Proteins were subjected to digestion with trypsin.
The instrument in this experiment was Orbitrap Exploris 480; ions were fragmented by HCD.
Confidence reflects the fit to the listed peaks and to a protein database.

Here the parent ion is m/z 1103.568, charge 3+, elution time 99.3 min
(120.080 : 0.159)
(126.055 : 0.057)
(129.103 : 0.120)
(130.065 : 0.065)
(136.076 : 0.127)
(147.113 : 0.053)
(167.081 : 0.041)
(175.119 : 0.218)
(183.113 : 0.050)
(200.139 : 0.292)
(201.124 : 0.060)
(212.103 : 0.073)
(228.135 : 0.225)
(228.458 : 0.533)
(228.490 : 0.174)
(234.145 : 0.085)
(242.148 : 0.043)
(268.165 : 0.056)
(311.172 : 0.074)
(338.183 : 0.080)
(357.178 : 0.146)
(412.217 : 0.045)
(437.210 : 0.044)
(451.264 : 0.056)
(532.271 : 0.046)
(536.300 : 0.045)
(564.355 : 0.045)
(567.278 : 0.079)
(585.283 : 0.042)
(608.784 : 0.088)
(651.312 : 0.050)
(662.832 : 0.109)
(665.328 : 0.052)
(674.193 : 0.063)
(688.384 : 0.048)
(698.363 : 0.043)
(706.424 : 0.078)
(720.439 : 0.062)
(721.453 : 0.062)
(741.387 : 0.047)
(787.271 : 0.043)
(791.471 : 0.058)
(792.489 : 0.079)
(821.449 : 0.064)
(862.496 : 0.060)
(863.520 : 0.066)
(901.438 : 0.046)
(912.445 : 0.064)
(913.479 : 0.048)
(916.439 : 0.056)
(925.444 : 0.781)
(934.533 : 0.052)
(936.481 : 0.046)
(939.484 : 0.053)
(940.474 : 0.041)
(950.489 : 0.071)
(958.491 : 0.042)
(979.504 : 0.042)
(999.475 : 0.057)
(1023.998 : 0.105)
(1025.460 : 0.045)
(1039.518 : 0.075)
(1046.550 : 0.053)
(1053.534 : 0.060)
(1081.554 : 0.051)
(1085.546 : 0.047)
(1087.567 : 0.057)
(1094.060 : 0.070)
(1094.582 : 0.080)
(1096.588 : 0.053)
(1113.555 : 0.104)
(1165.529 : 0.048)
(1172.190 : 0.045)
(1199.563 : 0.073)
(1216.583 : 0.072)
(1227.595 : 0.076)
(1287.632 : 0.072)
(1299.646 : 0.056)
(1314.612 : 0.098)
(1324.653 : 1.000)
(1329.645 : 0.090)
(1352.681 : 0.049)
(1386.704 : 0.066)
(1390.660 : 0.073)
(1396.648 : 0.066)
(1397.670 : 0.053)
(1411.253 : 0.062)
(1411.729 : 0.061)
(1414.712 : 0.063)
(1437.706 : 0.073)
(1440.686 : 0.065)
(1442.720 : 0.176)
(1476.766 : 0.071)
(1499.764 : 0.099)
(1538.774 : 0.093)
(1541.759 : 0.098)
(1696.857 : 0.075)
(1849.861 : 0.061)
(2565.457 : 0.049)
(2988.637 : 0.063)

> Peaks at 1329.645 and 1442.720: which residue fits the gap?
Difference 113.075, in line with leucine or isoleucine (L/I) (residue mass 113.084).

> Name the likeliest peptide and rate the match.
NIEMTQEDVRLIGLSATLPNYEDVATFLR (very strong)

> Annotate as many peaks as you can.
120.080 imm F; 136.076 imm Y; 175.119 y1; 200.139 a2; 228.135 b2; 357.178 b3; 608.784 b10^2; 662.832 y11^2; 665.328 b11^2; 706.424 y6; 741.387 b13-18^2; 821.449 y7; 936.481 b17^2; 950.489 y8; 1113.555 y9; 1227.595 y10; 1324.653 y11; 1329.645 b11; 1411.253 y25^2; 1437.706 b26^2; 1442.720 b12; 1476.766 y26^2; 1499.764 b13; 1538.774 y13; 1696.857 y15

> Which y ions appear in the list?
y1, y6, y7, y8, y9, y10, y11, y13, y15, y25 and y26.

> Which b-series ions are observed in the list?
b2, b3, b10, b11, b12, b13, b17 and b26.

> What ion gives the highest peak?
The ion observed at m/z 1324.653 is y11. It represents the last 11 residues (PNYEDVATFLR), charge 1+.